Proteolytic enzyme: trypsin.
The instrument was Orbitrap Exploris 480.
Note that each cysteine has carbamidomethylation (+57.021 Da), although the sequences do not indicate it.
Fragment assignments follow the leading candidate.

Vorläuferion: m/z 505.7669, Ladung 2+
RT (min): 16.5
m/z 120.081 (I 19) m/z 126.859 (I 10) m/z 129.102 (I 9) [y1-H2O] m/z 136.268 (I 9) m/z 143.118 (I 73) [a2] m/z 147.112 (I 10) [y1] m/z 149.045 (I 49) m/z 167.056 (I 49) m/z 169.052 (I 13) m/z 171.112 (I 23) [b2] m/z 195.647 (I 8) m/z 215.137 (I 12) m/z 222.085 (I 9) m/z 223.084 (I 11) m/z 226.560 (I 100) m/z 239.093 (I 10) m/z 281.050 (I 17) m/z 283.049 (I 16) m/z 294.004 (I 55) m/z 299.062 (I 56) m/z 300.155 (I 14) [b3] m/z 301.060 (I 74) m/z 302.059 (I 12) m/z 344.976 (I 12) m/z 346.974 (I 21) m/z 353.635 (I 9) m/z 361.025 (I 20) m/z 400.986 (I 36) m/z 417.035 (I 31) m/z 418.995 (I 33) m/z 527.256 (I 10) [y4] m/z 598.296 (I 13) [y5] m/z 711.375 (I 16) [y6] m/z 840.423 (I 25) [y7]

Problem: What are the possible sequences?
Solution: GIEIAHNEK
How sure: 99%

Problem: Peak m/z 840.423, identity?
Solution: mz=840.423; ion=y7; description=the last 7 residues (EIAHNEK), charge 1+

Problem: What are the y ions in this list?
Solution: y1, y4, y5, y6 and y7.

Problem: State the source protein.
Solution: ABC transporter substrate-binding protein (ENT78_05190, A0A7V4KD42, Fervidobacterium pennivorans), residues 47 to 55.

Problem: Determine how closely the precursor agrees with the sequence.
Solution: The computed m/z is 505.7669; the error is therefore 0.0 ppm.